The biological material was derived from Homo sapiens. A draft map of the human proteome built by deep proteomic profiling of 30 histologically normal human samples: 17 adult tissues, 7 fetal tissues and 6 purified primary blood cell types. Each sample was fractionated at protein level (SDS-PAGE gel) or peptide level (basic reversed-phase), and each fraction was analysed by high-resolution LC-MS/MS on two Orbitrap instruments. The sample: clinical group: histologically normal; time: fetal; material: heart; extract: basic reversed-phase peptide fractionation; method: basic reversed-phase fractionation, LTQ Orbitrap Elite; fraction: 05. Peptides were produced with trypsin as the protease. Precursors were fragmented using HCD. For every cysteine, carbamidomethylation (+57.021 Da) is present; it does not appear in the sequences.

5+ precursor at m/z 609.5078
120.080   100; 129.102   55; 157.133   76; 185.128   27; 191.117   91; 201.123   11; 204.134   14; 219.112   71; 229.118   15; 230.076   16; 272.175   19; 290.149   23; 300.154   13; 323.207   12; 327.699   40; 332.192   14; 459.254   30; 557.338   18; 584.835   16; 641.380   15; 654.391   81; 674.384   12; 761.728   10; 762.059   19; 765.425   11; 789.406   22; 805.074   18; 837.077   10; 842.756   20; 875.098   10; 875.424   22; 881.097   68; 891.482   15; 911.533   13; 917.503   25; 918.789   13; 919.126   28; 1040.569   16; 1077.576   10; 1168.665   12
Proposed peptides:
#1 FAALDNEEEDKEEEIIKEKEPPKQGK, 99%
Mods: none
Chemical formula: C132H211N33O49
Monoisotopic mass: 3042.5033 Da
Error: -0.2 ppm
Bonds covered: 15 of 25
Taxon: Homo sapiens
Neutral mass: 3042.503 Da
Interpreted peaks: 120.08 F immonium | 129.10 y1-H2O+ | 157.13 internal-AL-CO | 185.13 internal-AL | 191.12 a2+ | 201.12 internal-LD-CO | 204.13 y2+ | 219.11 b2+ | 229.12 internal-LD | 230.08 internal-DN | 290.15 b3+ | 300.15 internal-ALD | 323.21 internal-PPK | 327.70 y6++ | 332.19 y3+ | 557.34 y5+ | 584.84 y10++ | 641.38 y11++ | 654.39 y6+ | 761.73 y19+++ | 762.06 y19+++ iso1 | 765.43 y7-H2O+ | 842.76 y21+++ | 881.10 y22+++ | 891.48 y15++ | 911.53 y8+ | 918.79 y23+++ | 919.13 y23+++ iso1 | 1040.57 y9+ | 1077.58 y18++ | 1168.67 y10+